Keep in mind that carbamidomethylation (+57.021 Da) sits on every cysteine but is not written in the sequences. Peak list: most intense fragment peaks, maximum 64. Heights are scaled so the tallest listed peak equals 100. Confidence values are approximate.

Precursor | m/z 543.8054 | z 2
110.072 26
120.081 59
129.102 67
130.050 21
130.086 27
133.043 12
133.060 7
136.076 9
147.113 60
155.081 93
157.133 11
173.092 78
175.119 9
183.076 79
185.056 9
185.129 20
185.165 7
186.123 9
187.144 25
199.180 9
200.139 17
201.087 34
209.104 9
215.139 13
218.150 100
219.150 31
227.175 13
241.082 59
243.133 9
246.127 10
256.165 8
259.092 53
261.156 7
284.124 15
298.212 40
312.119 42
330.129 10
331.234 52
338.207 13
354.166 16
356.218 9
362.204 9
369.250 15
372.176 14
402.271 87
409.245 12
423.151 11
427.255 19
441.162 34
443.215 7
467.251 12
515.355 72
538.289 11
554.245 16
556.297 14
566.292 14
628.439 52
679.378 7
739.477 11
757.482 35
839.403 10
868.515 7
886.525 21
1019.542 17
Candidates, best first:
1) EAEELLAIAK: 50%
2) EAEELLALAK: 50%
These differ only by I and L, which have the same mass.
Peak assignments under the best match: 218.150 -> y2, 402.271 -> y4, 183.076 -> b2-H2O, 173.092 -> a2, 515.355 -> y5, 129.102 -> y1-H2O, 147.113 -> y1, 241.082 -> int EE-H2O, 259.092 -> int EE, 331.234 -> y3, 628.439 -> y6, 312.119 -> b3-H2O, 298.212 -> int LLA, 757.482 -> y7, 201.087 -> b2, 441.162 -> b4-H2O, 130.086 -> y1-NH3, 886.525 -> y8, 185.129 -> int LA, 427.255 -> int ELLA, 200.139 -> y2-H2O, 354.166 -> int EEL-H2O, 554.245 -> b5-H2O, 369.250 -> int LAIA, 372.176 -> int EEL, 227.175 -> int LL, 215.139 -> int EL-CO, 338.207 -> int ELL-H2O, 157.133 -> int LA-CO, 739.477 -> y7-H2O, 330.129 -> b3, 243.133 -> int EL, 356.218 -> int ELL, 199.180 -> int LL-CO, 256.165 -> int AIA, 443.215 -> int AEEL, 868.515 -> y8-H2O

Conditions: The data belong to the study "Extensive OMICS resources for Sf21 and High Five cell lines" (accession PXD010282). The study covers Spodoptera frugiperda and Trichoplusia ni. Sample conditions: strain: Sf21; material: cells; extract: tryptic peptides, high pH reversed-phase prefractionated; method: MaxQuant Andromeda peak list, HCD FTMS. Digestion was done with trypsin. Fragments with a clear isotope pattern were recalculated as singly charged ions.